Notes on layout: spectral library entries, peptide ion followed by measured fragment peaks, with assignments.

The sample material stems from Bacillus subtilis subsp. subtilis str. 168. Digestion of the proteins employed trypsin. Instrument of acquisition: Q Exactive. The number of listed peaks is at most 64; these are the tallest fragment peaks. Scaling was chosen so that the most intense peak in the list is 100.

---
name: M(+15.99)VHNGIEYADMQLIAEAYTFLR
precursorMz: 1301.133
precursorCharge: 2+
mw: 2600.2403
peaks:
  110.071: 59  # immonium H
  126.541: 10
  129.102: 16
  130.086: 10
  136.077: 10  # immonium Y
  173.128: 9
  175.119: 59  # y1
  201.123: 14
  210.029: 19
  210.054: 80
  242.150: 18
  243.109: 32
  243.134: 28
  246.156: 27
  252.110: 23
  258.145: 15
  276.156: 13
  285.560: 10
  297.153: 16
  302.159: 11
  311.171: 33
  345.227: 15
  349.803: 11
  356.143: 17
  384.169: 30  # b3
  460.227: 11
  476.268: 11
  483.196: 10
  485.234: 11
  496.739: 11
  502.253: 100
  555.235: 17  # b5
  586.269: 10
  601.320: 20
  604.319: 21  # b6-CH4SO
  646.372: 56
  668.319: 23  # b6
  699.367: 10
  770.417: 29  # y6
  797.348: 15  # b7
  848.430: 79
  947.501: 30
  970.497: 46  # y8
  1076.538: 78
  1083.546: 14
  1169.542: 15  # y20-NH3²⁺
  1178.087: 16  # y20²⁺
  1189.633: 67
  1190.610: 31
  1196.679: 26  # y10
  1216.620: 22
  1324.710: 14  # y11
  1334.720: 60
  1373.742: 24
  1455.752: 35  # y12
  1488.773: 62
  1570.804: 20  # y13
  1641.861: 24  # y14
  1642.795: 14
  1804.936: 16
  1805.908: 15
  1830.909: 29
  1832.946: 15
  1933.954: 25  # y16
Estimated confidence: near certain, 99%

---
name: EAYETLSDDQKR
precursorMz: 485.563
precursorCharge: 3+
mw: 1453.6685
peaks:
  102.055: 7  # a1
  119.049: 4
  129.102: 6
  136.076: 100  # immonium Y
  147.113: 3
  150.988: 20
  152.984: 14
  154.980: 4
  155.082: 15
  160.912: 2
  173.092: 13  # a2
  175.119: 12  # y1
  183.076: 6  # b2-H2O
  184.168: 4
  187.144: 25  # int TL-CO
  188.291: 2
  192.068: 2
  201.087: 3  # b2
  207.113: 2
  213.086: 4
  215.140: 4  # int TL
  224.041: 39
  226.037: 9
  240.037: 6
  242.034: 11
  252.020: 9
  253.017: 16
  264.003: 7
  265.119: 13  # int YE-CO
  266.000: 7
  282.013: 7
  293.113: 10  # int YE
  303.216: 2  # y2
  360.958: 15
  362.955: 13
  407.717: 2
  418.010: 3
  431.274: 6  # y3
  433.991: 4
  546.299: 5  # y4
  661.327: 5  # y5
  748.358: 32  # y6
  861.450: 5  # y7
  962.481: 4  # y8
Estimated confidence: near certain, 99%

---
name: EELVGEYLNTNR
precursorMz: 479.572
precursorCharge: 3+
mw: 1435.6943
peaks:
  102.055: 10  # a1
  104.053: 5
  107.049: 2
  110.071: 7
  119.049: 5
  120.081: 27
  129.102: 11  # int VG-CO
  136.076: 100  # immonium Y
  141.066: 4
  141.102: 3
  147.112: 5
  157.097: 2  # int VG
  158.093: 4  # y1-NH3
  159.077: 5  # int GE-CO
  159.091: 3
  173.128: 5
  175.119: 16  # y1
  185.165: 6  # int LV-CO
  187.071: 9  # int GE
  187.108: 3
  191.117: 3
  195.076: 4
  210.608: 14
  213.087: 3
  213.160: 3  # int LV
  215.139: 2  # int EL-CO
  216.098: 5  # int NT
  218.150: 4
  224.042: 3
  228.134: 5  # int LN
  231.097: 5  # a2
  233.164: 8
  239.040: 9
  241.082: 5  # b2-H2O
  243.134: 4  # int EL
  249.097: 3
  249.161: 6
  259.092: 11  # b2
  272.136: 3  # y2-NH3
  286.140: 4  # int VGE
  289.163: 3  # y2
  293.112: 2  # int EY
  316.112: 3
  326.171: 4
  350.136: 4  # int GEY
  354.164: 10  # b3-H2O
  372.177: 8  # b3
  390.209: 12  # y3
  414.270: 5
  425.240: 4
  453.236: 6  # b4-H2O
  455.190: 4
  459.242: 6
  486.243: 4  # y4-H2O
  487.227: 16  # y4-NH3
  504.251: 59  # y4
  510.254: 2  # b5-H2O
  599.333: 2  # y5-H2O
  600.313: 4  # y5-NH3
  617.339: 15  # y5
  686.374: 3
  687.371: 4
  780.392: 4  # y6
  827.483: 3
Estimated confidence: near certain, 99%